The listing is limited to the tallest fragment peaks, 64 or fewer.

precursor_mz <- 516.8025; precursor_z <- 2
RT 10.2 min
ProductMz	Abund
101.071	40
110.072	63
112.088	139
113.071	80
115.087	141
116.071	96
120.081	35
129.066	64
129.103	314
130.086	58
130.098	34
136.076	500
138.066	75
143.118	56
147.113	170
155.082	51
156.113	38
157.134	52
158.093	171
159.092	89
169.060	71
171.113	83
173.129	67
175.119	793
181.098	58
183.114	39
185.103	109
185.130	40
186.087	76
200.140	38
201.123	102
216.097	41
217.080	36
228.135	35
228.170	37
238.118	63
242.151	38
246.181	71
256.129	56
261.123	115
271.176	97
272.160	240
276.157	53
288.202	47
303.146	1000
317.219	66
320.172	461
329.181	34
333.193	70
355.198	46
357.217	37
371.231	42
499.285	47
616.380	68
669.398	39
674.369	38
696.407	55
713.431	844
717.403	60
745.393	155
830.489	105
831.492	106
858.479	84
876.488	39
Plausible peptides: {"YRPGTVALR": "moderate, 80%"}
Precursor neutral mass: 1031.590 Da
What each peak is: 303.146 = b2-17; 713.431 = y7; 175.119 = y1; 136.076 = Y immonium; 320.172 = b2; 272.160 = TVA internal; 158.093 = y1-17; 745.393 = b7; 112.088 = R-17 immonium; 831.492 = a8 isotope; 830.489 = a8; 201.123 = TV internal; 271.176 = y2-17; 858.479 = b8; 171.113 = VA internal; 616.380 = y6; 173.129 = TV-28 internal; 238.118 = PGT-18 internal; 717.403 = a7; 143.118 = VA-28 internal; 256.129 = PGT internal; 696.407 = y7-17; 157.134 = AL-28 internal; 155.082 = PG internal; 288.202 = y2; 355.198 = PGTV internal; 185.130 = AL internal; 183.114 = TV-18 internal; 674.369 = b6; 357.217 = y7(2+); 329.181 = b6-17(2+)

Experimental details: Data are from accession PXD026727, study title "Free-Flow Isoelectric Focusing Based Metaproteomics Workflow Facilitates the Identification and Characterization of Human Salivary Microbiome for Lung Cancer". Protease used: trypsin. How were the spectra acquired? On Q Exactive Plus, using HCD.